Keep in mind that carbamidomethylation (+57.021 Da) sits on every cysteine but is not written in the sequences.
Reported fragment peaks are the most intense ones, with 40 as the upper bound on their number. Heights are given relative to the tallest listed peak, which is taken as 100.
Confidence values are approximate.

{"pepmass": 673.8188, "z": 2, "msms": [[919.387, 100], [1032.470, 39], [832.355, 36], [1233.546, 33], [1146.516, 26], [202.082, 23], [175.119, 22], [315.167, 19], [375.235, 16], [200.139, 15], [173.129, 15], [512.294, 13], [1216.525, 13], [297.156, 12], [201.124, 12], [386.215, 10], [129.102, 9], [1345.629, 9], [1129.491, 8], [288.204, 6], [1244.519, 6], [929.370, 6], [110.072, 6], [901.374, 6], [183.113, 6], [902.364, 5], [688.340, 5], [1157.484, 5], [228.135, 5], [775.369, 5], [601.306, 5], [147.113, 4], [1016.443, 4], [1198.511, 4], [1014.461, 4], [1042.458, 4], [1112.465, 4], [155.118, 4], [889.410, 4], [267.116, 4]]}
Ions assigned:
110.072	imm. H
173.129	a2
175.119	y1
183.113	b2-H2O
200.139	internal NL-CO
201.124	b2
202.082	internal SN
228.135	internal NL
288.204	y2
297.156	b3-H2O
315.167	b3
375.235	y3
512.294	y4
832.355	y6
901.374	y7-H2O
902.364	y7-NH3
919.387	y7
1014.461	y8-H2O
1032.470	y8
1129.491	y9-NH3
1146.516	y9
1216.525	y10-NH3
1233.546	y10
ID: ISNLSCCHSIR (0.99)
Chemical formula: C53H91N19O18S2; Bond coverage: 9 of 10; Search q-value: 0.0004; Species: Spodoptera frugiperda; Neutral mass: 1345.623 Da; Cleavage: one end was not made by the enzyme; Order not fixed by the main ion series: none

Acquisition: Species in the dataset: Spodoptera frugiperda and Trichoplusia ni. Recorded for this sample: strain: Sf21; material: cells; extract: tryptic peptides, high pH reversed-phase prefractionated; method: MaxQuant Andromeda peak list, HCD FTMS. Proteins were proteolysed with trypsin. Processing: isotope clusters collapsed and converted to charge 1; other peaks left as measured.